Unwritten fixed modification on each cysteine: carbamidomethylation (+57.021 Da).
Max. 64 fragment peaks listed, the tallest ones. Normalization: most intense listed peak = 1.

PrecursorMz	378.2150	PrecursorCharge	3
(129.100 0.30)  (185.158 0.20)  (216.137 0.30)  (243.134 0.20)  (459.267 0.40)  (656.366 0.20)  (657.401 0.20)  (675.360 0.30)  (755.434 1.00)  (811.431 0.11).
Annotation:
y7: 675.360
y9^2: 459.267
b2: 216.137
b7: 755.434
y1-18: 129.100
int LE: 243.134
First choice: KSLESPLSSGK - 0.45; alternatively KKTTSQPQSK - 0.15
More than one peptide fits the precursor and some of the fragments.
Precursor neutral mass: 1131.623 Da

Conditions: Digestion: trypsin.